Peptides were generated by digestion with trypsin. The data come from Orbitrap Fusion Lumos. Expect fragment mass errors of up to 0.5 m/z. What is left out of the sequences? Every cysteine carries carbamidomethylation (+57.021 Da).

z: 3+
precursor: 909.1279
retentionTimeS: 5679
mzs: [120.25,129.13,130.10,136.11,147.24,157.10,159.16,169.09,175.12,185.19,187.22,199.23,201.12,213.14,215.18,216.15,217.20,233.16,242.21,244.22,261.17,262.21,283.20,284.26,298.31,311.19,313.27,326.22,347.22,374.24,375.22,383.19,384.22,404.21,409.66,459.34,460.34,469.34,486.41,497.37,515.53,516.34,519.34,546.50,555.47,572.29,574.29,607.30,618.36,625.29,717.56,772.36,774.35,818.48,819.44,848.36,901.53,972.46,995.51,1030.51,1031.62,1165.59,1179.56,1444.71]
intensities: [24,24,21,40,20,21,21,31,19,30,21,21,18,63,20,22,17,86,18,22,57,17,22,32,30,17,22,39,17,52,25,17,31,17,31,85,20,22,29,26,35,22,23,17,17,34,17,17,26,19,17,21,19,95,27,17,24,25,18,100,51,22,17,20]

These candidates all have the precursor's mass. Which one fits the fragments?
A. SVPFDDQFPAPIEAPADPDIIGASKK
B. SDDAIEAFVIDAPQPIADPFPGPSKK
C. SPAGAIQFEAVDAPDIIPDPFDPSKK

Candidate C.

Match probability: 98%
Ion assignments: 147.24 is y1 | 459.34 is y4 | 574.29 is y5 | 818.48 is y7 | 409.66 is y7^2+ | 1030.51 is y9 | 572.29 is y10^2+ | 185.19 is b2 | 313.27 is b4 | 384.22 is b5 | 497.37 is b6 | 625.29 is b7 | 772.36 is b8 | 901.53 is b9 | 972.46 is b10 | 129.13 is y1-H2O | 607.30 is b7-H2O | 157.10 is a2 | 469.34 is a6 | 120.25 is immonium F | 460.34 is y4 M+1 | 819.44 is y7 M+1 | 1031.62 is y9 M+1